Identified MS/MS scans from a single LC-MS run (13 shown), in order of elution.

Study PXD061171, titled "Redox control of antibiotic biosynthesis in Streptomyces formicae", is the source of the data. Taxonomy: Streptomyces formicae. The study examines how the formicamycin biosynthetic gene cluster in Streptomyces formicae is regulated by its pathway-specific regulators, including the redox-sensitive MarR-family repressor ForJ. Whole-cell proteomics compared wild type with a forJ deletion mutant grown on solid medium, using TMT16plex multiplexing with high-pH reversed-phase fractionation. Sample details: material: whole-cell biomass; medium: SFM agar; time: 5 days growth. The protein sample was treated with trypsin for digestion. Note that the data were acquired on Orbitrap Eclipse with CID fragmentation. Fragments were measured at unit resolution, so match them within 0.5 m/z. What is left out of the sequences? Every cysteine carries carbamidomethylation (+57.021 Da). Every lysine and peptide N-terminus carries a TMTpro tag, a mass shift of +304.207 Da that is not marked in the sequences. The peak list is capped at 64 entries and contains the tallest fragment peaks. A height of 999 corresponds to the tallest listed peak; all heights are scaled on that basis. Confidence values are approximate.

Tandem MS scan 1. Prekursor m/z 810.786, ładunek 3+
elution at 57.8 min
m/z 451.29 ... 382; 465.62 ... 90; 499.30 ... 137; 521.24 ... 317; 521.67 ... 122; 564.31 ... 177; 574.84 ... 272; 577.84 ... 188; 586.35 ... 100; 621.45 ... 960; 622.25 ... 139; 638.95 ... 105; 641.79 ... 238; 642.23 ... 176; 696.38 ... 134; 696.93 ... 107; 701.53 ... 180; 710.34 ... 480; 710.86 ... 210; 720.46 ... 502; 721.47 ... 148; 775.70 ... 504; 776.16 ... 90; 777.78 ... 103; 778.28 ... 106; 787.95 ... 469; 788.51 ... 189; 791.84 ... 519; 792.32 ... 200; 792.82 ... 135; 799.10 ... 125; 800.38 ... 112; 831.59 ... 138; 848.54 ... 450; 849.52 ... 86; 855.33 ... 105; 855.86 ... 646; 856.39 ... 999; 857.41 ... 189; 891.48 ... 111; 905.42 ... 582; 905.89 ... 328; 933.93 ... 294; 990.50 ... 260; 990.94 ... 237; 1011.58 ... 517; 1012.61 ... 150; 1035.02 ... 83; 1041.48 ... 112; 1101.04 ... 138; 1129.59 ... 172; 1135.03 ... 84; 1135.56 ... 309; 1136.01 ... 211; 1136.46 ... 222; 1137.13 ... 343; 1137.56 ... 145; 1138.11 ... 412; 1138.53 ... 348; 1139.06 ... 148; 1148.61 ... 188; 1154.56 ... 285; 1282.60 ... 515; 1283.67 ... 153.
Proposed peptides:
- GHIEDGQIQHYQVGLK, probability 99%
Peak identities:
- 856.39: b5
- 621.45: y3
- 855.86: b12^2
- 905.42: b13^2
- 791.84: b11^2
- 1011.58: y6
- 1282.60: b9
- 720.46: y4
- 710.34: b10^2
- 787.95: y11^2
- 848.54: y5
- 451.29: y1
- 521.24: b7^2
- 933.93: b14^2
- 1154.56: b8
- 574.84: y7^2
- 990.50: b15^2
- 641.79: b9^2
- 857.41: b5 iso1
- 577.84: b8^2
- 1148.61: y7
- 564.31: y2
- 1283.67: b9 iso1
- 1012.61: y6 iso1
- 721.47: y4 iso1
- 622.25: y3 iso1
- 499.30: b2
- 1041.48: b7
- 638.95: y8^2
- 849.52: y5 iso1
- 1035.02: y15^2

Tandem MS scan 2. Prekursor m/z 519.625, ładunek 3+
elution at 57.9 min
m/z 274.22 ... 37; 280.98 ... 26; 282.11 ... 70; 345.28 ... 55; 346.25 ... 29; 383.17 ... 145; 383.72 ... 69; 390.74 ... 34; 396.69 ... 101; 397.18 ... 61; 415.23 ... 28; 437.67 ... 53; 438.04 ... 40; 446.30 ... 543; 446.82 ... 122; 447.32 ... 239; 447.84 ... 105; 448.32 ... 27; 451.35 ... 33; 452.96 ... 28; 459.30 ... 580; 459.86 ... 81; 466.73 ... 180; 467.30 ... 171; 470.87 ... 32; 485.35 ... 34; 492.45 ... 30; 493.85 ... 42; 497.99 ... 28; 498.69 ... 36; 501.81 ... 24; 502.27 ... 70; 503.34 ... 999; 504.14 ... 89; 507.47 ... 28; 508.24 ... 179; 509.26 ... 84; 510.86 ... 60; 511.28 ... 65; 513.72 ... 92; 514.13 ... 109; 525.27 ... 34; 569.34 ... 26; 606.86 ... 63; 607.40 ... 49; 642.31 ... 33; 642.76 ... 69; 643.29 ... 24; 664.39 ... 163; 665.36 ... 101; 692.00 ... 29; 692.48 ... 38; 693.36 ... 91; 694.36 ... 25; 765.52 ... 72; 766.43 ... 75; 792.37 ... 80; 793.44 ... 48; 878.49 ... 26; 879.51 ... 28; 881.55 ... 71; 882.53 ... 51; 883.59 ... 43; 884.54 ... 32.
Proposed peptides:
- TETGVTGVYAVR, probability 99%
Peak identities:
- 466.73: b7-H2O^2
- 508.24: y4
- 664.39: y6
- 383.17: y7^2
- 396.69: b5^2
- 513.72: precursor-H2O^3
- 693.36: b4
- 792.37: b5
- 606.86: b9^2
- 345.28: y3
- 607.40: y5
- 793.44: b5 iso1
- 274.22: y2
- 694.36: b4 iso1

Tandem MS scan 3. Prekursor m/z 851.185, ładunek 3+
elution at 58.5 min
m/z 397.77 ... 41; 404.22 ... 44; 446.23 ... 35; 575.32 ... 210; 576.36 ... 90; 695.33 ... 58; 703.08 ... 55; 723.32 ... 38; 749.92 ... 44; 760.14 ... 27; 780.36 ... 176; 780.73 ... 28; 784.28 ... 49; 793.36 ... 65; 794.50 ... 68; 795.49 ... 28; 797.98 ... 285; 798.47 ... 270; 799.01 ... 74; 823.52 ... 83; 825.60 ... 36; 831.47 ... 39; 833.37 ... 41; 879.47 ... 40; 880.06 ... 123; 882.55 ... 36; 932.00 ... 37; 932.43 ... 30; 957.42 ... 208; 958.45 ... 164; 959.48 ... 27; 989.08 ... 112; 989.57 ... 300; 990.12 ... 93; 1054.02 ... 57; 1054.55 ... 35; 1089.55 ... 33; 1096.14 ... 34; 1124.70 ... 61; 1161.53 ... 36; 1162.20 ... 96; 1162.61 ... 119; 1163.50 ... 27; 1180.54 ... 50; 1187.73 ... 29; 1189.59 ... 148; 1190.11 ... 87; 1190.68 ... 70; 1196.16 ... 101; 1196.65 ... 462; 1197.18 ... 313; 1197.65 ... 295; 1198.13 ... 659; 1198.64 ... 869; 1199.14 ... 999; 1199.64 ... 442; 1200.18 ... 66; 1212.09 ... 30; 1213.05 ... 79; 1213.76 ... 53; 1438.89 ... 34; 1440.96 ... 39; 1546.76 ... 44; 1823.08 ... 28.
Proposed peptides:
- GKPSALKPAVDEAVTR, probability 90%
Peak identities:
- 989.57: b11^2
- 797.98: b7^2
- 575.32: y5
- 957.42: y9
- 1189.59: b15^2
- 1162.61: b6
- 576.36: y5 iso1
- 794.50: b2
- 695.33: y10^2
- 397.77: b2^2
- 879.47: y14^2
- 446.23: y4
- 795.49: b2 iso1
- 1163.50: b6 iso1

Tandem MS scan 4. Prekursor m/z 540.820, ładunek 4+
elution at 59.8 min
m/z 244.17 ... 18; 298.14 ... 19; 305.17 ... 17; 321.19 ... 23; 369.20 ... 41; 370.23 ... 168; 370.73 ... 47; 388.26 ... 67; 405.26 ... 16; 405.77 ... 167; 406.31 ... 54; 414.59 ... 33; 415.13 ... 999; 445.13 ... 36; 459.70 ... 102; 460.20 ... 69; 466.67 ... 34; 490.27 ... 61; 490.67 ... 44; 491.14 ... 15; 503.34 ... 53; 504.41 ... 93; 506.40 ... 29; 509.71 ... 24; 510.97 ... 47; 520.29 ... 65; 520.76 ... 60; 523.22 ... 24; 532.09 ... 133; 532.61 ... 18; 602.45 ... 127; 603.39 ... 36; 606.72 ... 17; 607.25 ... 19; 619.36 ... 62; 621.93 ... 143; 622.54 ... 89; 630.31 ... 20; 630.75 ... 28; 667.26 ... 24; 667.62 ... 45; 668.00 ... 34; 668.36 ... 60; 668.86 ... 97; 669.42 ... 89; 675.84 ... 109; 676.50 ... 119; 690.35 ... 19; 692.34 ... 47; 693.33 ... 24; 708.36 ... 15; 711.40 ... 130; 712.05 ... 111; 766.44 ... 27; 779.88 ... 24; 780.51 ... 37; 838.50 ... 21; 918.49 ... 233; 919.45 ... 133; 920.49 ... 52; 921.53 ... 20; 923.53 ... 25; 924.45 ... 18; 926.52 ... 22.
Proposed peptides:
- VVVHAKPEWYAPR, probability 99%
Peak identities:
- 415.13: b6^3
- 918.49: y7
- 370.23: b4^2
- 405.77: b5^2
- 621.93: b6^2
- 919.45: y7 iso1
- 711.40: y9^2 or a4
- 602.45: b3
- 675.84: y8^2
- 459.70: y7^2
- 503.34: b2
- 692.34: y5
- 603.39: b3 iso1
- 506.40: y4
- 693.33: y5 iso1
- 779.88: y10^2

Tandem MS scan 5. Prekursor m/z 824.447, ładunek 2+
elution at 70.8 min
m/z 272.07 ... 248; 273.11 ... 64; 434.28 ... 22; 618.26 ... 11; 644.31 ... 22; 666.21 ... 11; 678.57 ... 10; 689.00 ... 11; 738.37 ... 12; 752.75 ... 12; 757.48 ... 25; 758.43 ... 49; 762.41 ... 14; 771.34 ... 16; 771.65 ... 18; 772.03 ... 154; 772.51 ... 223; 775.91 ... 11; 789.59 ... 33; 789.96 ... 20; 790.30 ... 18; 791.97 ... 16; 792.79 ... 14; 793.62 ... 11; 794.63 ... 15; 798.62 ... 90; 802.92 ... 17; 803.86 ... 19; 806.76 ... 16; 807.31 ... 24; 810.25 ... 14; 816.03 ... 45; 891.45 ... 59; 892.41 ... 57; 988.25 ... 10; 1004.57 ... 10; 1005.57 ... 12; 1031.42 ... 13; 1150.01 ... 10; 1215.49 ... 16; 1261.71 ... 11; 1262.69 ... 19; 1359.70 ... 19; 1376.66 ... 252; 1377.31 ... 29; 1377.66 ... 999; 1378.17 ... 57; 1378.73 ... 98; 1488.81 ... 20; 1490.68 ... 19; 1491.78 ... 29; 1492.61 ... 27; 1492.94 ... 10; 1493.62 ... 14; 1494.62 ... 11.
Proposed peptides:
- ELASADLSGLDPR, probability 99%
Peak identities:
- 1376.66: b11
- 272.07: y2
- 891.45: b6
- 758.43: b5-H2O
- 757.48: y7
- 644.31: y6
- 434.28: b1
- 1261.71: b10
- 1004.57: b7

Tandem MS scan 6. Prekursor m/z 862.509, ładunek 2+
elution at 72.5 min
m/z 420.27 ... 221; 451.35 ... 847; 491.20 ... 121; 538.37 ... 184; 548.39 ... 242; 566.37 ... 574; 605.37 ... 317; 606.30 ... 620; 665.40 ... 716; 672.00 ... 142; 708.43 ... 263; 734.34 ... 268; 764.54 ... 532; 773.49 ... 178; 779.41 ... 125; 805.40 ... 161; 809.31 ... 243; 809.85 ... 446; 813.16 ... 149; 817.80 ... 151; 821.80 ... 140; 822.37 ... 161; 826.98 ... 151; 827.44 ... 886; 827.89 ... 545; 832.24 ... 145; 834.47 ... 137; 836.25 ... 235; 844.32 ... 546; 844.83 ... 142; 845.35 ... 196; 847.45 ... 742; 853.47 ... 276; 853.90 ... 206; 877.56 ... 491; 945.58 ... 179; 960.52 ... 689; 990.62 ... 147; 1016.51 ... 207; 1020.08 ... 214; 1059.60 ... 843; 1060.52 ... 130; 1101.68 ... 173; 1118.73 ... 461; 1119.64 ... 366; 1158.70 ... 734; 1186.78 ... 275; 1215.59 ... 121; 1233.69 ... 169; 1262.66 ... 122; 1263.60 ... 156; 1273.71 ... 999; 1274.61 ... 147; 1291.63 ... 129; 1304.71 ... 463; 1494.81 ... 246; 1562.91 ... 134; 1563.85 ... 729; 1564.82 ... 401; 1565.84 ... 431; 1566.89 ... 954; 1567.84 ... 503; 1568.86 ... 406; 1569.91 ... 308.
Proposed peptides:
- DADQILVVDK, probability 99%
Peak identities:
- 1273.71: b9
- 451.35: y1
- 1059.60: b7
- 847.45: b5
- 1158.70: b8
- 665.40: y3
- 960.52: b6
- 606.30: b3
- 566.37: y2
- 764.54: y4
- 877.56: y5
- 1304.71: y9
- 1118.73: y7
- 1119.64: y7 iso1
- 853.47: precursor-H2O^2
- 734.34: b4
- 548.39: y2-H2O
- 420.27: b1
- 1101.68: y7-NH3
- 1233.69: y8
- 1274.61: b9 iso1
- 990.62: y6
- 1060.52: b7 iso1
- 491.20: b2

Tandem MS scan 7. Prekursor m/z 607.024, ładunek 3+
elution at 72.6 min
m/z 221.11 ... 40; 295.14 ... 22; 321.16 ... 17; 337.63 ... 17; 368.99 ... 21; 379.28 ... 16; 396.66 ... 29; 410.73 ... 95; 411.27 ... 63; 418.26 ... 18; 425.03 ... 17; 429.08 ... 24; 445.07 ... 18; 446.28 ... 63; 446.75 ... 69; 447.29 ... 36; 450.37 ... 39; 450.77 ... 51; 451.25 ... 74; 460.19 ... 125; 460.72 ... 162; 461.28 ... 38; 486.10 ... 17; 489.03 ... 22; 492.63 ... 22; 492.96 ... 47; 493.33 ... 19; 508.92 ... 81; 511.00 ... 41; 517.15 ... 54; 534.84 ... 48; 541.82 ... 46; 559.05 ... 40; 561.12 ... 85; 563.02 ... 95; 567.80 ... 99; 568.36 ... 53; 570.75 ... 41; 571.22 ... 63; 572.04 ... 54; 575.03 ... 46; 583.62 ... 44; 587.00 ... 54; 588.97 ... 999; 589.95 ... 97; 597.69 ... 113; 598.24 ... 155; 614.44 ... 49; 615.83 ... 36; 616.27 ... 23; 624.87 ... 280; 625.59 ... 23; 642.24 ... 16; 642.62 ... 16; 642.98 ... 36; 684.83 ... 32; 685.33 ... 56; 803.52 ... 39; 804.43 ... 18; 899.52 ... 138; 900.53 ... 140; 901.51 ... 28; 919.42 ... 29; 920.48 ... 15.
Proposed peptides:
- ISAVQPYAAYK, probability 90%
Peak identities:
- 460.72: y5^2
- 900.53: b6
- 567.80: b8^2
- 508.92: y6^2
- 685.33: y3
- 614.44: y2
- 803.52: b5
- 684.83: b10^2
- 919.42: y5
- 901.51: b6 iso1
- 804.43: b5 iso1
- 920.48: y5 iso1

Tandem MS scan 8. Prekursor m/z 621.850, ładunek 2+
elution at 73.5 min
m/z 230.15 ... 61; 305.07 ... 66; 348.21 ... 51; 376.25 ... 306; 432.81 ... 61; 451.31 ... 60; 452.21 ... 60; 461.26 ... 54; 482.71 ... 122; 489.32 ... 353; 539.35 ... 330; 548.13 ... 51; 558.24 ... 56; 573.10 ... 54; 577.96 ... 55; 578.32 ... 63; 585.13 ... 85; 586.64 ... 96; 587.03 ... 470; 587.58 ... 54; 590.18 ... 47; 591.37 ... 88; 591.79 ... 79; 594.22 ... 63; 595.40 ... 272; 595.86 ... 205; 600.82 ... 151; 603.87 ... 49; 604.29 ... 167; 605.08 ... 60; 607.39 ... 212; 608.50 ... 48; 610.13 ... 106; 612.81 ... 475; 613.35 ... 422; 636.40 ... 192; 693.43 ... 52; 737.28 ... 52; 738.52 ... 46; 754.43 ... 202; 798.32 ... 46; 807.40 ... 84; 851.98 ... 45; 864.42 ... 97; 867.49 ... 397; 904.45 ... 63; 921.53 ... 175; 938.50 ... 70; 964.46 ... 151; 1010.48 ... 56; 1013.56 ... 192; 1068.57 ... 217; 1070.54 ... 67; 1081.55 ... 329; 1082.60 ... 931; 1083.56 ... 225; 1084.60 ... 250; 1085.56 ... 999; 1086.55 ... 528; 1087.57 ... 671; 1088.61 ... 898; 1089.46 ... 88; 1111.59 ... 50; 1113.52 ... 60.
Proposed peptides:
- ALFGNGGFR, probability 99%
Peak identities:
- 612.81: precursor-H2O^2
- 867.49: y8
- 489.32: b2
- 376.25: b1
- 1068.57: b8
- 607.39: y6
- 754.43: y7
- 636.40: b3
- 921.53: b7
- 864.42: b6
- 807.40: b5
- 305.07: y2-NH3
- 904.45: b7-NH3
- 461.26: a2
- 737.28: y7-NH3
- 693.43: b4
- 348.21: a1
- 590.18: y6-NH3

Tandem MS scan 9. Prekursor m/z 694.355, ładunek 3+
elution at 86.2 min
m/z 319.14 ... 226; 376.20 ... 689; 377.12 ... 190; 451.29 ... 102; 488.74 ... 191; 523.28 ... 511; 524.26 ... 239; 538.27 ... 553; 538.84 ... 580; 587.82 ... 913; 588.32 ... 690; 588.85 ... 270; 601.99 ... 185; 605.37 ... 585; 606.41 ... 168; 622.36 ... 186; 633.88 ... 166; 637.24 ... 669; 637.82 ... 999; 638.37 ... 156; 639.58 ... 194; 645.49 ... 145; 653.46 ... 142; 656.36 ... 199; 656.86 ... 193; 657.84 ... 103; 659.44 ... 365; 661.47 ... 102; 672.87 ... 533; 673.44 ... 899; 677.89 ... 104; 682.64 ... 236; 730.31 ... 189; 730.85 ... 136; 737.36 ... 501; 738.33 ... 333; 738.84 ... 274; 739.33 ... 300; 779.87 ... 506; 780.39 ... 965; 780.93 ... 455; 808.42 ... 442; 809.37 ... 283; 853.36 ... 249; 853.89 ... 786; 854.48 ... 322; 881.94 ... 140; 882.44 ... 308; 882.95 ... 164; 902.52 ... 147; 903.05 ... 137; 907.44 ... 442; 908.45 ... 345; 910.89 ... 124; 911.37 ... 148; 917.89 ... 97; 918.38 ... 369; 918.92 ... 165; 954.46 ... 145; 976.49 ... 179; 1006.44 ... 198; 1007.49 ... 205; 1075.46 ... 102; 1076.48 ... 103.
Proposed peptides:
- APDDSADVVVADVFGGSR, probability 99%
Peak identities:
- 637.82: b10^2
- 780.39: b13^2
- 587.82: b9^2
- 588.32: b3
- 376.20: y4
- 672.87: b11^2
- 523.28: y5
- 737.36: y7
- 808.42: y8
- 907.44: y9
- 882.44: b15^2
- 809.37: y8 iso1
- 853.36: y17^2 or b14^2
- 524.26: y5 iso1
- 319.14: y3
- 1006.44: y10
- 377.12: y4 iso1
- 730.31: b12^2
- 622.36: y6
- 976.49: b7
- 954.46: b17^2
- 1075.46: b8

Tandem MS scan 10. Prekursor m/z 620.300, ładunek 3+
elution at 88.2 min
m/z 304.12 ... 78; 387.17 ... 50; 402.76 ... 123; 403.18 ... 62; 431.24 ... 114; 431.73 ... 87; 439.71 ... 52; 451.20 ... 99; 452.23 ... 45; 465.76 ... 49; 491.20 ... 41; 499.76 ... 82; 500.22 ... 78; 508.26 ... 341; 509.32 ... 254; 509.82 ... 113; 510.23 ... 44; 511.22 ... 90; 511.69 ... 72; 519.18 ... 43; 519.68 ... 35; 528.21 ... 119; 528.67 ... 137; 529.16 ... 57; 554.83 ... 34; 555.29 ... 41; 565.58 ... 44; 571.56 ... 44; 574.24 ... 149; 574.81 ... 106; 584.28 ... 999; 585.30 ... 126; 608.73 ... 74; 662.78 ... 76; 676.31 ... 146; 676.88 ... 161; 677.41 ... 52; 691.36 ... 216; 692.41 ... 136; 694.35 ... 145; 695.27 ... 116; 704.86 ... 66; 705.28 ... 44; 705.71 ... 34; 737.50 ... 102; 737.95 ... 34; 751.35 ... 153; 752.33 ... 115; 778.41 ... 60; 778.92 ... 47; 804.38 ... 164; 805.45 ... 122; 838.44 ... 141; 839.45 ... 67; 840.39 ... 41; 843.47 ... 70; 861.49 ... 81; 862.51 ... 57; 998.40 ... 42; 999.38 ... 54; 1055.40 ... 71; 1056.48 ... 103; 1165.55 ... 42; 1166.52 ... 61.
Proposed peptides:
- WEALGCSGWGFER, probability 99%
Peak identities:
- 584.28: y10^2
- 508.26: y4
- 691.36: b3
- 804.38: b4
- 751.35: y6
- 574.24: b8-H2O^2
- 694.35: y5
- 838.44: y7
- 528.67: y9^2
- 402.76: b4^2
- 431.24: b5^2
- 451.20: y3
- 511.22: b6^2
- 499.76: y8^2
- 861.49: b5
- 304.12: y2
- 1055.40: y9
- 839.45: y7 iso1
- 704.86: b10^2
- 778.41: b11^2
- 862.51: b5 iso1
- 1165.55: b8
- 998.40: y8
- 554.83: b7^2

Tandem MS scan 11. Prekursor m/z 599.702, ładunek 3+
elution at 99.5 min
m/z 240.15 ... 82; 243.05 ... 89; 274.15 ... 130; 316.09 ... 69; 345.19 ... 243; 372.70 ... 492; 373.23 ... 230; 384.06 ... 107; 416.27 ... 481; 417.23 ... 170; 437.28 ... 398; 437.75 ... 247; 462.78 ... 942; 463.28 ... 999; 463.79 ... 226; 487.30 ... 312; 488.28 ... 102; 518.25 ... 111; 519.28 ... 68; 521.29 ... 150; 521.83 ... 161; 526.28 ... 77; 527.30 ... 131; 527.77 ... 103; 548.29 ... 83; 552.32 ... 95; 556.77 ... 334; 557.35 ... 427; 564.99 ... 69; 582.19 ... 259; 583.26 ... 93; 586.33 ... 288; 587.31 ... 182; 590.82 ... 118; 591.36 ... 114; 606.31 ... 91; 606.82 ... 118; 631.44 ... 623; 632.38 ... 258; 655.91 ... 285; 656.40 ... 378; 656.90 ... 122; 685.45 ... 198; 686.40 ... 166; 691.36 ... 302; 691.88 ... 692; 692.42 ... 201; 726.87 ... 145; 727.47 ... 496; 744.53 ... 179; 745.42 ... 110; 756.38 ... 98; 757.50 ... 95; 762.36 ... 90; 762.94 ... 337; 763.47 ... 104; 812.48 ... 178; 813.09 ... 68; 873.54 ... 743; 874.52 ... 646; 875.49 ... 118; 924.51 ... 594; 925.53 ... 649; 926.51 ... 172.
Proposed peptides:
- AAALLEPAAVVAAAVR, probability 99%
Peak identities:
- 463.28: y10^2
- 873.54: b6
- 691.88: b12^2
- 631.44: b4
- 924.51: y10
- 416.27: y4
- 656.40: b11^2
- 762.94: b14^2
- 556.77: b9^2
- 487.30: y5
- 586.33: y6
- 632.38: b4 iso1
- 345.19: y3
- 685.45: y7
- 744.53: b5
- 812.48: b15^2
- 417.23: y4 iso1
- 521.29: b8^2
- 726.87: b13^2
- 527.30: y11^2
- 274.15: y2
- 606.82: b10^2
- 518.25: b3
- 745.42: b5 iso1
- 488.28: y5 iso1
- 756.38: y8
- 316.09: b4^2

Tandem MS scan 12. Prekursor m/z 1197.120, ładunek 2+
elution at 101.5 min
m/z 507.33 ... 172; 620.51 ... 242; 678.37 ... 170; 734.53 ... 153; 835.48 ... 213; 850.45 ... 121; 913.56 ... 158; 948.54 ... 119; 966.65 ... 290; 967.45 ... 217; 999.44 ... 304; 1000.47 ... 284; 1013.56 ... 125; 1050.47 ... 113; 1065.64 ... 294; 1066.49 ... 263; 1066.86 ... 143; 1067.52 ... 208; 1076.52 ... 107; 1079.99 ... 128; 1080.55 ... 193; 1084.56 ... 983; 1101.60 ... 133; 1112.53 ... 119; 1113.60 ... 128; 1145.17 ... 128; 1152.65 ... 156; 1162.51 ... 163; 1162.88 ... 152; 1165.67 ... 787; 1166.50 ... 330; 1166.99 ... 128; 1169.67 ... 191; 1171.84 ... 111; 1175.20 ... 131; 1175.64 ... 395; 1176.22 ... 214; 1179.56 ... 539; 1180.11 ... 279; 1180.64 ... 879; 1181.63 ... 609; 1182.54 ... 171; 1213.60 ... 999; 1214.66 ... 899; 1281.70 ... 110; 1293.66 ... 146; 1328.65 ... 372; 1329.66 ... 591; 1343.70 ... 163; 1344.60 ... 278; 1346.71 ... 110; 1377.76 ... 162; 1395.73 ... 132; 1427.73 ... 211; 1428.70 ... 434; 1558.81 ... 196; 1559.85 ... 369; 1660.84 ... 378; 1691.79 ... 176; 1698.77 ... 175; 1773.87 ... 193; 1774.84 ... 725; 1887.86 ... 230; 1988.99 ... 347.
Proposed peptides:
- TTINTMVDTLSSFSSEVTR, probability 90%
Peak identities:
- 1213.60: y11
- 1214.66: y11 iso1
- 1180.64: b8
- 1181.63: b8 iso1
- 1328.65: y12
- 999.44: y9
- 1065.64: b7
- 966.65: b6
- 620.51: b3
- 835.48: b5
- 1427.73: y13
- 1558.81: y14
- 1773.87: y16
- 507.33: b2
- 678.37: y6
- 1377.76: b10-NH3
- 1152.65: a8
- 734.53: b4
- 1112.53: y10
- 948.54: b6-H2O
- 1281.70: b9

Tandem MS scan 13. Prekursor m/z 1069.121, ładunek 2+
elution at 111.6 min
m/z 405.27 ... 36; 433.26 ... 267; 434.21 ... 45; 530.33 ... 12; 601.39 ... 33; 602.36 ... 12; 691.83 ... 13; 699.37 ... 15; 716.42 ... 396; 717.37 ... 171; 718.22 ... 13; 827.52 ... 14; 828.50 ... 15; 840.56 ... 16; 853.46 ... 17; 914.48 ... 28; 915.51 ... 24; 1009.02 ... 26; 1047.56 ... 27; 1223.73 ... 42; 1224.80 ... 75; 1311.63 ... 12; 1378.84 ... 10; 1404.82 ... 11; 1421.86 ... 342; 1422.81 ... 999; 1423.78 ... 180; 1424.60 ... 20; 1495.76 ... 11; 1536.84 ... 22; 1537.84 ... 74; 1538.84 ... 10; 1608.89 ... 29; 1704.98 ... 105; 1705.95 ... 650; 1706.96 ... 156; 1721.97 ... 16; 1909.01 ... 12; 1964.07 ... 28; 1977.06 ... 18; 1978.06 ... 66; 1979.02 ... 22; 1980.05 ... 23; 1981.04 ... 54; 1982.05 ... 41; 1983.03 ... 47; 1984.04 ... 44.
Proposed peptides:
- QPADPTPWLALLLLER, probability 90%
Peak identities:
- 716.42: b4
- 1421.86: y12
- 433.26: b1
- 717.37: b4 iso1
- 1704.98: y15
- 434.21: b1 iso1
- 1223.73: y10
- 405.27: a1
- 601.39: b3
- 914.48: b6
- 1536.84: y13
- 699.37: b4-NH3
- 827.52: y7
- 602.36: b3 iso1
- 1404.82: y12-NH3